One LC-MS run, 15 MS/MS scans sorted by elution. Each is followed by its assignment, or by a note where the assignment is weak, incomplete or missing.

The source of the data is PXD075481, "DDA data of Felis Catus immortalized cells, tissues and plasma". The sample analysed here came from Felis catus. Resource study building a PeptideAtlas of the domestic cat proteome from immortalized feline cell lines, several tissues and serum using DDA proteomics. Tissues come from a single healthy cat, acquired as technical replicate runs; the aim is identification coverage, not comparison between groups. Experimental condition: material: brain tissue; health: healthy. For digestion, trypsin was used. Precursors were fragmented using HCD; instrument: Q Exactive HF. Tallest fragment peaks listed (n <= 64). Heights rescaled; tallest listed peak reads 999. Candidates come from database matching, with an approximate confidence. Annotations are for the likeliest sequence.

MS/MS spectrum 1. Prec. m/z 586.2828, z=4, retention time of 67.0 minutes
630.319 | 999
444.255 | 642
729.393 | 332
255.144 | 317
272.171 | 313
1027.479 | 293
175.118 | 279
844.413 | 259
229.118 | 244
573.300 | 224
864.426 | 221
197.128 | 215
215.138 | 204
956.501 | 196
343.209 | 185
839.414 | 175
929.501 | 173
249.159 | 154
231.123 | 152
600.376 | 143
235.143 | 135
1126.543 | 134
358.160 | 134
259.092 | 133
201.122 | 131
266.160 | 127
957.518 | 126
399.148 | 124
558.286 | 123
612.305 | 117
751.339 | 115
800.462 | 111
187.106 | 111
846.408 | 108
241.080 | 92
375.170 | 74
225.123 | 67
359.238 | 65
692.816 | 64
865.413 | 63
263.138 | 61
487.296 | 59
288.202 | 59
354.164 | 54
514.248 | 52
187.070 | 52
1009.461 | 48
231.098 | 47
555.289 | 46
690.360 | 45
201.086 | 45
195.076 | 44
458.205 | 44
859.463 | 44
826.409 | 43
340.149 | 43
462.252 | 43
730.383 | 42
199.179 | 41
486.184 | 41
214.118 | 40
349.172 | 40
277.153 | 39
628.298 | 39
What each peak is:
175.12,y(1)+ +R
272.17,y(2)+ +P
343.21,y(3)+ +A
444.26,y(4)+ +T
573.30,y(5)+ +E
630.32,y(6)+ +G
729.39,y(7)+ +V
844.41,y(8)+ +D
957.52,y(9)+ +I
839.41,y(15)++
266.16,b(2)+ +KH
751.34,b(7)+
864.43,b(8)+ +L
1027.48,b(9)+ +Y
514.25,b(9)++
1126.54,b(10)+ +V
628.30,b(11)++ +E
692.82,b(12)++ +E
255.14,y(2)-NH3+
214.12,y(4)-NH3++
555.29,y(5)-H2O+
612.31,y(6)-H2O+
826.41,y(8)-H2O+
846.41,b(8)-H2O+
1009.46,b(9)-H2O+
187.07,internal DA
201.12,internal SL
229.12,internal VE
231.10,internal ET
235.14,internal YV-CO
241.08,internal EE-H2O
249.16,internal LY-CO
259.09,internal EE
263.14,internal YV
277.15,internal LY
340.15,internal VEE-H2O
358.16,internal VEE
399.15,internal PDAD
486.18,internal PDADS
Likeliest peptide: KHPDADSLYVEEIDVGETAPR as its M+1 isotope
Chance of being right: 99%
From protein: tRNA-binding domain-containing protein (AIMP1, A0ABI7ZJ97); Observed mass: 2341.102 Da (M+1 peak)

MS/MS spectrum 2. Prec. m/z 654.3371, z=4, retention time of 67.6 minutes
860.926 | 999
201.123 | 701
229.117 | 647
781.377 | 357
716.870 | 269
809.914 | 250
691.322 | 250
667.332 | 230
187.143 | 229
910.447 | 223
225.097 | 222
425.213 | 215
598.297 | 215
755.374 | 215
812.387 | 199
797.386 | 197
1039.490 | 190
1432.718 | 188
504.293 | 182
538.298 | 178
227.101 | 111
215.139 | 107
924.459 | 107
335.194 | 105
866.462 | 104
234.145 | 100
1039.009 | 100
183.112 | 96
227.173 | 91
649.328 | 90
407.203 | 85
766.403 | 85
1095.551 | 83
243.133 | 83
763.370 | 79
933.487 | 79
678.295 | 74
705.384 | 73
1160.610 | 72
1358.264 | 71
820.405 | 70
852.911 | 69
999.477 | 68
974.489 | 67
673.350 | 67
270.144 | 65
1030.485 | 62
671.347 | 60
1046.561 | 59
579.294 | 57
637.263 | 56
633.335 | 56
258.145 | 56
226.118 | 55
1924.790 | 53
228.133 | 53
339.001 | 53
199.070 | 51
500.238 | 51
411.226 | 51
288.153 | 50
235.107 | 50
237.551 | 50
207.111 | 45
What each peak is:
504.29,y(4)+
633.34,y(5)+ +E
924.46,y(7)+ +QY
1039.49,y(8)+ +D
598.30,y(9)++ +R
691.32,y(11)++ +AD
755.37,y(12)++ +K
812.39,y(13)++ +N
860.93,y(14)++ +P
974.49,y(16)++ +NL
1039.01,y(17)++ +E
1095.55,y(18)++ +L
225.10,b(2)+ +HS
425.21,b(4)+ +TV
538.30,b(5)+ +L
667.33,b(6)+ +E
781.38,b(7)+ +N
1030.49,y(17)-NH3++
407.20,b(4)-H2O+
649.33,b(6)-H2O+
763.37,b(7)-H2O+
183.11,internal TV-H2O
201.12,internal TV
215.14,internal LE-CO
227.17,internal LL
228.13,internal NL
243.13,internal LE
270.14,internal STV-H2O
288.15,internal STV
Likeliest peptide: HSTVLENLPNKADRDQYELLCR
Chance of being right: 99%
From protein: Serotransferrin (TF, A0ABI7XZV6); Observed mass: 2613.319 Da

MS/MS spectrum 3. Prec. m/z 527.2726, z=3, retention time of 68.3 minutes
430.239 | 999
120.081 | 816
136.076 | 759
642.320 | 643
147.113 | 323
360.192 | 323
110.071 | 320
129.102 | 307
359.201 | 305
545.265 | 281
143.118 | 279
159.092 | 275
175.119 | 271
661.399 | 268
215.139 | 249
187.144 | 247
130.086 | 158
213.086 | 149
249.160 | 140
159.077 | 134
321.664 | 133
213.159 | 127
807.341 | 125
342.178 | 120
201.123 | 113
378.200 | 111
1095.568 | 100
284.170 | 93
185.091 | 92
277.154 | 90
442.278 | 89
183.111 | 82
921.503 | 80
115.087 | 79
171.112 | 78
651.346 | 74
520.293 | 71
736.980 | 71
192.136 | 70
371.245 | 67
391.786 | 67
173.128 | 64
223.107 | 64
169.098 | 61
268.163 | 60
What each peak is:
175.12,y(1)+ +R
359.20,y(3)+ +PS
430.24,y(4)+ +A
545.27,y(5)+ +D
642.32,y(6)+ +P
321.66,y(6)++
277.15,b(2)+ +LY
378.20,b(3)+ +T
342.18,y(3)-NH3+
360.19,b(3)-H2O+
249.16,a(2)+
169.10,internal AP
185.09,internal PS
187.14,internal TL-CO
213.09,internal DP
213.16,internal LV
215.14,internal TL
136.08,immonium Y
Likeliest peptide: LYTLVMTDPDAPSR as its M+1 isotope
Chance of being right: 99%
From protein: Phosphatidylethanolamine-binding protein 1 (PEBP1, A0ABI7Z938); Observed mass: 1578.796 Da (M+1 peak)

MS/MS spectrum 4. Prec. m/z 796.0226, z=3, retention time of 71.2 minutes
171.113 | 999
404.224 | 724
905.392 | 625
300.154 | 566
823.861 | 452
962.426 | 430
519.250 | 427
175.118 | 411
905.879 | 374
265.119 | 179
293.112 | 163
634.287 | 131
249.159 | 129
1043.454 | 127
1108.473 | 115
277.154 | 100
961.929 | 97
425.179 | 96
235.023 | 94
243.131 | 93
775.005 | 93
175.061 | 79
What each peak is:
175.12,y(1)+ +R
404.22,y(3)+ +QT
519.25,y(4)+ +D
634.29,y(5)+ +D
905.88,y(14)++
962.43,y(15)++ +L
1108.47,y(17)++ +EY
171.11,b(2)+ +GL
300.15,b(3)+ +E
243.13,internal LE
249.16,internal YL-CO
265.12,internal EY-CO
277.15,internal YL
293.11,internal EY
425.18,internal YFN
Likeliest peptide: GLEYLYFNVHDEDR(cit)DDQTR
Chance of being right: 30%
Competing matches: GLEYLYFN(deam)VHDEDRDDQTR [25%]
Observed mass: 2385.046 Da

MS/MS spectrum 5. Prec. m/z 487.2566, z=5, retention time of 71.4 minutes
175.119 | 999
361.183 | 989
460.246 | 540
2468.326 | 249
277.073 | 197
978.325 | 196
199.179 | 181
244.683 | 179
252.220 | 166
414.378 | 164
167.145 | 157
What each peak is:
175.12,y(1)+ +R
361.18,y(3)+ +AD
460.25,y(4)+ +V
199.18,a(2)+
Likeliest peptide: LLHGMKDDIVPWHTSIQVADR as its M+1 isotope
Chance of being right: 60%
Observed mass: 2431.247 Da (M+1 peak)

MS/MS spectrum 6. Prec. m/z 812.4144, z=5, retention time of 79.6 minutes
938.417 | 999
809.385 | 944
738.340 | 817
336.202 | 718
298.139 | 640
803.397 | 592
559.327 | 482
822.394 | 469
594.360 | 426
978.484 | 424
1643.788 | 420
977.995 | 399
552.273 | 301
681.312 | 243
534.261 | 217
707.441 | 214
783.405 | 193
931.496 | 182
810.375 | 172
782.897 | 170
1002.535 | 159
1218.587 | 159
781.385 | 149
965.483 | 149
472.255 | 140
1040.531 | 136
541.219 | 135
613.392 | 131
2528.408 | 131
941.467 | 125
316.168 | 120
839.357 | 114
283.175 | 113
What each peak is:
559.33,y(5)+
803.40,y(7)+ +ED
931.50,y(8)+ +K
1002.54,y(9)+ +A
1218.59,y(11)+ +DT
1643.79,y(16)+
822.39,y(16)++
978.00,y(19)++ +PTL
336.20,b(3)+ +VHV
552.27,b(5)+ +SE
681.31,b(6)+ +E
738.34,b(7)+ +G
809.39,b(8)+ +A
938.42,b(9)+ +E
534.26,b(5)-H2O+
978.48,b(19)-H2O++
781.39,a(8)+
283.18,internal GPK
298.14,internal AEP
316.17,internal AML
472.26,internal MLQV
541.22,internal PAGAED
Likeliest peptide: VHVSEEGAEPEAMLQVLGPKPTLPAGAEDTAKEDAANRK as its M+2 isotope
Chance of being right: 85%
From protein: Gelsolin (GSN, A0ABI7X3H6); Observed mass: 4057.036 Da (M+2 peak)

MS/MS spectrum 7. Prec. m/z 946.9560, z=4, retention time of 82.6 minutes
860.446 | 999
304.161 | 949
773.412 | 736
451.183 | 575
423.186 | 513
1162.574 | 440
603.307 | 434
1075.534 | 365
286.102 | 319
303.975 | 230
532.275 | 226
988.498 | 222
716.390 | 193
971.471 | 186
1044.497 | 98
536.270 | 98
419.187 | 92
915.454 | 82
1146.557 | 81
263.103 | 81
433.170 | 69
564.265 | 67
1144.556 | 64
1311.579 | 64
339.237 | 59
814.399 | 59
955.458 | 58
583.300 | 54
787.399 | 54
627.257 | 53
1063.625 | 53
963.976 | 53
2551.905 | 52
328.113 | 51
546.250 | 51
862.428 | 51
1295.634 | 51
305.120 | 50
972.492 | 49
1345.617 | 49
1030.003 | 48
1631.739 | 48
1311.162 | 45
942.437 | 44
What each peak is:
304.16,y(2)+ +ER
419.19,y(3)+ +D
532.28,y(4)+ +L
603.31,y(5)+ +A
716.39,y(6)+ +L
773.41,y(7)+ +G
860.45,y(8)+ +S
988.50,y(9)+ +Q
1075.53,y(10)+ +S
1162.57,y(11)+ +S
451.18,b(4)+
564.27,b(5)+ +I
1146.56,b(10)+
971.47,y(9)-NH3+
1144.56,y(11)-H2O+
286.10,b(3)-H2O+
433.17,b(4)-H2O+
546.25,b(5)-H2O+
972.49,b(17)-NH3++
1030.00,b(18)-NH3++
1345.62,b(24)-H2O++
423.19,a(4)+
536.27,a(5)+
263.10,internal DF
328.11,internal PDD
339.24,internal PIK
627.26,internal PDDVEA
Likeliest peptide: STDFIPIKEDFGQEKKPDDVEAMSSQSGLALDER as its M+2 isotope
Chance of being right: 85%
Competing matches: STDFIPIKEDFGQ(deam)EKKPDDVEAMSSQSGLALDER as its M+1 isotope [5%]
From protein: Microtubule associated protein 1B (MAP1B, A0ABI7Y8G7); Observed mass: 3783.795 Da (M+2 peak)

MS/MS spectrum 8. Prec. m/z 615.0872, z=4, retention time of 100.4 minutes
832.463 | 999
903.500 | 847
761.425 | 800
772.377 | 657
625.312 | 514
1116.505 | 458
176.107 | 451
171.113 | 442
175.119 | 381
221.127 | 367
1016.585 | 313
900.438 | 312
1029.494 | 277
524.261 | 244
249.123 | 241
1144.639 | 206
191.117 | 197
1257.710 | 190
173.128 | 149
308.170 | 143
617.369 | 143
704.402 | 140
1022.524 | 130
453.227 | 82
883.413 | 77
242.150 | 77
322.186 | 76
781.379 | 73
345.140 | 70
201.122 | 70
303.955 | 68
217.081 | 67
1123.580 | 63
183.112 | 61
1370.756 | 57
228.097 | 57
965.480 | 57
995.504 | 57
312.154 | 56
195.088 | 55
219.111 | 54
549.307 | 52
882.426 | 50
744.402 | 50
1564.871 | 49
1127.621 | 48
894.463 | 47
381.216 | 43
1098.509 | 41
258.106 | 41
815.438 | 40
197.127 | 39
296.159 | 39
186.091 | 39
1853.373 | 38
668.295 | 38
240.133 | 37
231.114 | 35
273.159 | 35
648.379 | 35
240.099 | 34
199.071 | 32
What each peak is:
175.12,y(1)+ +R
617.37,y(5)+
704.40,y(6)+ +S
761.43,y(7)+ +G
381.22,y(7)++
832.46,y(8)+ +A
903.50,y(9)+ +A
1016.59,y(10)+ +I
1144.64,y(11)+ +Q
1257.71,y(12)+ +I
1564.87,y(15)+ +GHL
171.11,b(2)+ +VA
744.40,y(7)-NH3+
815.44,y(8)-NH3+
1127.62,y(11)-NH3+
191.12,internal AF-CO
195.09,internal GH
219.11,internal AF
221.13,internal FT-CO
231.11,internal FT-H2O
242.15,internal IQ
249.12,internal FT
308.17,internal GHL
Likeliest peptide: VAFTGSTEVGHLIQIAAGSSNLKR as its M+1 isotope
Chance of being right: 90%
From protein: Aldehyde dehydrogenase domain-containing protein (ALDH2, A0ABI8ADG5); Observed mass: 2456.320 Da (M+1 peak)

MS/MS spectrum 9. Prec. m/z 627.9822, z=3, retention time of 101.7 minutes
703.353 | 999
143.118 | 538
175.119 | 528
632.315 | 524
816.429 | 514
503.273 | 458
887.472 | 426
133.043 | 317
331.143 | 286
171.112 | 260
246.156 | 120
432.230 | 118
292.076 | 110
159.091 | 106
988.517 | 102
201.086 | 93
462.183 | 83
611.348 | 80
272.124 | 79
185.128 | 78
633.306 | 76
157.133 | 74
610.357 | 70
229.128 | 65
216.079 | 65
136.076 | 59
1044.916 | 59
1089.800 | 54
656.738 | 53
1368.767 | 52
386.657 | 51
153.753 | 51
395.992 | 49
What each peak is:
175.12,y(1)+ +R
246.16,y(2)+ +A
503.27,y(4)+ +AW
632.32,y(5)+ +E
171.11,b(2)+ +AV
331.14,b(3)+ +C(cam)
462.18,b(4)+ +M
229.13,y(2)-NH3+
143.12,a(2)+
201.09,internal EA
292.08,internal C(cam)M
133.04,immonium C(cam)
159.09,immonium W
Likeliest peptide: AVC(cam)MLSNTTAVVEAWAR as its M+3 isotope
Chance of being right: 95%
From protein: Tubulin alpha chain (TUBAL3, A0ABI7XU03); Observed mass: 1880.925 Da (M+3 peak)

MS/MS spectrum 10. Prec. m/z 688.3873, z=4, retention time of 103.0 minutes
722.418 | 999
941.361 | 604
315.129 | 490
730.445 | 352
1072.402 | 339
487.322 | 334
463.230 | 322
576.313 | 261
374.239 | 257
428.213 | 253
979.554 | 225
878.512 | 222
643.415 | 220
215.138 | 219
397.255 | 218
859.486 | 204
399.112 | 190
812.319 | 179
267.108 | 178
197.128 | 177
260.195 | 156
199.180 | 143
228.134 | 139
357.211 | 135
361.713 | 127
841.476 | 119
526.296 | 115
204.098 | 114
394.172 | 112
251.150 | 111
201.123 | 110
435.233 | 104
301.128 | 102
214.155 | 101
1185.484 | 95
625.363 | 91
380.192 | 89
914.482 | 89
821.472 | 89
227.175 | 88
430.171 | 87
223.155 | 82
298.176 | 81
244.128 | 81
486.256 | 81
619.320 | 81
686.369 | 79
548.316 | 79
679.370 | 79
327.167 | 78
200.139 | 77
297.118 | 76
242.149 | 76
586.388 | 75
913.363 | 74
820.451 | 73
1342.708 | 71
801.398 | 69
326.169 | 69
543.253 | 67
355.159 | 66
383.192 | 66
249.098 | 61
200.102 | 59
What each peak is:
260.20,y(2)+ +IK
397.26,y(3)+ +H
526.30,y(4)+ +E
625.36,y(5)+ +V
722.42,y(6)+ +P
361.71,y(6)++
878.51,y(8)+ +GV
979.55,y(9)+ +T
315.13,b(3)+ +DAQ
428.21,b(4)+ +L
297.12,b(3)-H2O+
326.17,internal PVE
357.21,internal KLD
380.19,internal EHI
463.23,internal PVEH
486.26,internal DEKL
576.31,internal PVEHI
Likeliest peptide: DAQLITVDEKLDITTLTGVPVEHIK as its M+2 isotope
Chance of being right: 90%
From protein: NADH dehydrogenase [ubiquinone] iron-sulfur protein 4, mitochondrial (NDUFS4, A0ABI7XQT1); Observed mass: 2749.520 Da (M+2 peak)

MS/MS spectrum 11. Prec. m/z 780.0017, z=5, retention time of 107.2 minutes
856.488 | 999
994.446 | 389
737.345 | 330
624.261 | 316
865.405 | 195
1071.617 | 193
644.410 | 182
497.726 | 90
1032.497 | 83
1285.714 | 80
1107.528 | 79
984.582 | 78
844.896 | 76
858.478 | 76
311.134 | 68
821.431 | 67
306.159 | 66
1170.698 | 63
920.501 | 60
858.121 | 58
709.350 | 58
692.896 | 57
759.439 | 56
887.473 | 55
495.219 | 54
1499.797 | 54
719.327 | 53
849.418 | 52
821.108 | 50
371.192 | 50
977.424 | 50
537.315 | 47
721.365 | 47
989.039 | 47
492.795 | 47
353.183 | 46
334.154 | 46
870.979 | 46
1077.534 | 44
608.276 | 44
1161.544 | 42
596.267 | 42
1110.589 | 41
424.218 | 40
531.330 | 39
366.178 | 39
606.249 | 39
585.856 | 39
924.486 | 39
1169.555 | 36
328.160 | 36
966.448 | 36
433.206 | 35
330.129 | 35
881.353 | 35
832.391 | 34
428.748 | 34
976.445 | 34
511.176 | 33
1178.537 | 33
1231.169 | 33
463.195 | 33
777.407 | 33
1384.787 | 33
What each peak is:
531.33,y(5)+
644.41,y(6)+ +L
759.44,y(7)+ +D
856.49,y(8)+ +P
428.75,y(8)++
984.58,y(9)+ +K
492.80,y(9)++
1071.62,y(10)+ +S
1170.70,y(11)+ +V
585.86,y(11)++
1285.71,y(12)+ +D
1384.79,y(13)+ +V
692.90,y(13)++
1499.80,y(14)+ +D
870.98,y(16)++ +QI
920.50,y(17)++ +V
989.04,y(18)++ +H
1110.59,y(20)++ +DQ
1231.17,y(22)++ +IQ
821.11,y(22)+++
887.47,y(24)+++ +AQ
366.18,b(3)+ +LHD
495.22,b(4)+ +E
624.26,b(5)+ +E
737.35,b(6)+ +I
865.41,b(7)+ +Q
433.21,b(7)++
994.45,b(8)+ +E
497.73,b(8)++
1107.53,b(9)+ +L
606.25,b(5)-H2O+
719.33,b(6)-H2O+
976.45,b(8)-H2O+
977.42,b(8)-NH3+
596.27,a(5)+
709.35,a(6)+
966.45,a(8)+
328.16,internal QAQ
330.13,internal DVD
353.18,internal EIQ-H2O
371.19,internal EIQ
511.18,internal HDEE
Likeliest peptide: LHDEEIQELQAQIQDQHVQIDVDVSKPDLTAALR as its M+1 isotope
Chance of being right: 85%
Competing matches: LHDEEIQELQAQ(deam)IQDQHVQIDVDVSKPDLTAALR [5%]
From protein: Vimentin (VIM, A0ABI7YXG4); Observed mass: 3894.972 Da (M+1 peak)

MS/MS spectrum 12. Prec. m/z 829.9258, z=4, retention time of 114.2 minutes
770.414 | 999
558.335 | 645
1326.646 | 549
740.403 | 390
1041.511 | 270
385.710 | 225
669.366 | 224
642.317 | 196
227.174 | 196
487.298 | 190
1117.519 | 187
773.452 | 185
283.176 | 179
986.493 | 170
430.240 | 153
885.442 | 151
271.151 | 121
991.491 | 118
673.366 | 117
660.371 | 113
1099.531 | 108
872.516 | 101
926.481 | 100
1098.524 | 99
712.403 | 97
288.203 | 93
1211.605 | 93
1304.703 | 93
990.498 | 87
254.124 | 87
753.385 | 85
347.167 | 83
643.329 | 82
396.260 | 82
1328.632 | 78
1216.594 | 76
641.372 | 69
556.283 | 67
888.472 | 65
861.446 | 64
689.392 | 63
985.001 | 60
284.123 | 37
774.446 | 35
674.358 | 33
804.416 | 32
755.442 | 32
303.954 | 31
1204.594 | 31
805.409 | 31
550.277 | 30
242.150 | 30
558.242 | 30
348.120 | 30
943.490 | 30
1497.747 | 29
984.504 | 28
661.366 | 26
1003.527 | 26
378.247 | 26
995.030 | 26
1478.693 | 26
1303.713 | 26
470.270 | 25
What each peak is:
487.30,y(4)+
558.34,y(5)+ +A
673.37,y(6)+ +D
770.41,y(7)+ +P
385.71,y(7)++
885.44,y(8)+ +D
986.49,y(9)+ +T
1117.52,y(10)+ +M
1216.59,y(11)+ +V
995.03,y(18)++
271.15,b(2)+ +NR
556.28,b(5)+ +PTS
669.37,b(6)+ +I
740.40,b(7)+ +A
926.48,b(8)+ +W
1041.51,b(9)+ +D
1098.52,b(10)+ +G
1211.61,b(11)+ +L
1326.65,b(12)+ +D
861.45,b(16)++
470.27,y(4)-NH3+
753.39,y(7)-NH3+
1099.53,y(10)-H2O+
254.12,b(2)-NH3+
984.50,b(18)-H2O++
985.00,b(18)-NH3++
1497.75,b(28)-H2O++
641.37,a(6)+
283.18,internal PGK
284.12,internal PDA
348.12,internal MTD
396.26,internal PGKL
660.37,internal PGKLYT
Likeliest peptide: NRPTSIAWDGLDPGKLYTLVMTDPDAPSRK as its M+2 isotope
Chance of being right: 99%
From protein: Phosphatidylethanolamine-binding protein 1 (PEBP1, A0ABI7Z938); Observed mass: 3315.674 Da (M+2 peak)

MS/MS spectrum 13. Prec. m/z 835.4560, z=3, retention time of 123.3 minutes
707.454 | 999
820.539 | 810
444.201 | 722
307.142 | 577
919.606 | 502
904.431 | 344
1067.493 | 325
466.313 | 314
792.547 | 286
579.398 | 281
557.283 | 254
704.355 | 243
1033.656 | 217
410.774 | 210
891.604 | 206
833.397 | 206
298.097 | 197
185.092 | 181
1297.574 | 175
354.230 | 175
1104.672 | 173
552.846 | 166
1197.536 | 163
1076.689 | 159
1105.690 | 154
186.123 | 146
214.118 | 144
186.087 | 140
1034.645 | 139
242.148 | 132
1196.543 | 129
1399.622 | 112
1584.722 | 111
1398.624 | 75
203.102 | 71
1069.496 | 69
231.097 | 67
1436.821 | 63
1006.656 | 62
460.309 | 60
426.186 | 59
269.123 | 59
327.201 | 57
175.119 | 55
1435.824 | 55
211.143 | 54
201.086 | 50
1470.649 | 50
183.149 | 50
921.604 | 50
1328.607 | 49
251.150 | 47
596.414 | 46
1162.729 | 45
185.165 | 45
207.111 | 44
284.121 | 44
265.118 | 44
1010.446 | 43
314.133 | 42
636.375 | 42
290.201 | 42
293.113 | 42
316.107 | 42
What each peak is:
307.14,y(2)+ +C(cam)K
444.20,y(3)+ +H
557.28,y(4)+ +L
704.36,y(5)+ +F
833.40,y(6)+ +E
904.43,y(7)+ +A
1067.49,y(8)+ +Y
1196.54,y(9)+ +E
466.31,b(4)+
579.40,b(5)+ +L
290.20,b(5)++
707.45,b(6)+ +Q
354.23,b(6)++
820.54,b(7)+ +L
410.77,b(7)++
919.61,b(8)+ +V
460.31,b(8)++
175.12,b(3)-H2O++
792.55,a(7)+
183.15,internal PL-CO
201.09,internal AE
211.14,internal PL
242.15,internal LQ
251.15,internal LH
265.12,internal EY-CO
293.11,internal EY
298.10,internal HC(cam)
1197.54,y(9)+ isotope
Likeliest peptide: RPLVLQLVTSKAEYAEFLHC(cam)K as its M+2 isotope
Chance of being right: 99%
From protein: dynamin GTPase (DNM3, A0ABI7WCV6); Observed mass: 2503.346 Da (M+2 peak)

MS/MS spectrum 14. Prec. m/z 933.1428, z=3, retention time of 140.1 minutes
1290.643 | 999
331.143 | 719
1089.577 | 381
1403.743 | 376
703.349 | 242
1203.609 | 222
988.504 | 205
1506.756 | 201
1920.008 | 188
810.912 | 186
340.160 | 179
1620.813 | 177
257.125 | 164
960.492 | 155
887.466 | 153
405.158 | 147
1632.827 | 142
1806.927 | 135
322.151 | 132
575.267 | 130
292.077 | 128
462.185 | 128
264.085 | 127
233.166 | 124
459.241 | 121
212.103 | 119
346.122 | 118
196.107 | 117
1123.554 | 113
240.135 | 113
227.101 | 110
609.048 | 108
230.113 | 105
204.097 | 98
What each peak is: nothing assigned
Likeliest peptide: no reliable match
Observed mass: 2796.407 Da

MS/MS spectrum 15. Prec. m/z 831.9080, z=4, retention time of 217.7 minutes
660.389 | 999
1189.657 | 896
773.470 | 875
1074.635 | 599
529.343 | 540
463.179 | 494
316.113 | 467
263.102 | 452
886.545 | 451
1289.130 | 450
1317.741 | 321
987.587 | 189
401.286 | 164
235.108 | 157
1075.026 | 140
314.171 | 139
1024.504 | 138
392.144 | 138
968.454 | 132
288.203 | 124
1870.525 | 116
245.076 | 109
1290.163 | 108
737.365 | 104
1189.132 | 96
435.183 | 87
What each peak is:
288.20,y(2)+ +LR
401.29,y(3)+ +L
529.34,y(4)+ +Q
660.39,y(5)+ +M
773.47,y(6)+ +I
886.55,y(7)+ +L
987.59,y(8)+ +T
1074.64,y(9)+ +S
1189.66,y(10)+ +D
1317.74,y(11)+ +K
1024.50,y(17)++
1075.03,y(18)++ +T
1289.13,y(22)++
435.18,b(4)+
235.11,internal FD-CO
245.08,internal DE
263.10,internal FD
314.17,internal EAI
316.11,internal DEA
392.14,internal FDE
463.18,internal AFDE
Likeliest peptide: TAFDEAIAELDTLSEESYKDSTLIMQLLR, carrying a sodium ion in place of a proton (+21.982 Da) at an undetermined site
Chance of being right: 90%
From protein: 14-3-3 domain-containing protein (YWHAZ, A0ABI7YZZ8); Observed mass: 3323.603 Da